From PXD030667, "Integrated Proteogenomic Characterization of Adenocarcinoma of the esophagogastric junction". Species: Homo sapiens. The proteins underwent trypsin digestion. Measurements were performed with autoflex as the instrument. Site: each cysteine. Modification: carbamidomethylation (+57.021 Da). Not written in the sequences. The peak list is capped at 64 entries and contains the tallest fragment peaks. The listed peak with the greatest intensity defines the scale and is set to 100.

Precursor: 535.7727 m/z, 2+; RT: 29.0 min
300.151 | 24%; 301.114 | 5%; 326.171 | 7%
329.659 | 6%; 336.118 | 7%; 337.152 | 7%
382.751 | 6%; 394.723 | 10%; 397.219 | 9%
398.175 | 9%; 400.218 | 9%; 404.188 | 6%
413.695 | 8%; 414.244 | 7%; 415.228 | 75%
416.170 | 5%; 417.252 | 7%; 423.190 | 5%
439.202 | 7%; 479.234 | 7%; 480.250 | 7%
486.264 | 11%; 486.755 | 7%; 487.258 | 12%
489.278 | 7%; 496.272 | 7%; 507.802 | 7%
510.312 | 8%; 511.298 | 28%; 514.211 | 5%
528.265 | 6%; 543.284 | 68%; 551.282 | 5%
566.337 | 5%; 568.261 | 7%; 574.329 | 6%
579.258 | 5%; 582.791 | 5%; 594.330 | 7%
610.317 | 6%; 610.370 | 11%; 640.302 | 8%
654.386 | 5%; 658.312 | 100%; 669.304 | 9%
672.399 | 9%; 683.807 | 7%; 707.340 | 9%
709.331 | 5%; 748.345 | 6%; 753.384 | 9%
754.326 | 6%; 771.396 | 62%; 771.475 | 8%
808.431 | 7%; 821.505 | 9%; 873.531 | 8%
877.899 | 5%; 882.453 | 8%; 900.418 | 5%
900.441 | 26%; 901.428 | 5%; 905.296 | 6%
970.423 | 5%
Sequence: GLELDGAPGGGK
Assignment confidence: near certain
Chemical formula: C45H75N13O17 | Intensity explained: 49% | Bond coverage: 6 of 11 | Neutral mass: 1069.531 Da
Fragment matches: b3 = 300.151; y8++ = 329.659; y5 = 415.228; y6 = 486.264; b5 = 528.265; y7 = 543.284; y8-H2O = 640.302; y8 = 658.312; y9 = 771.396; y10 = 900.441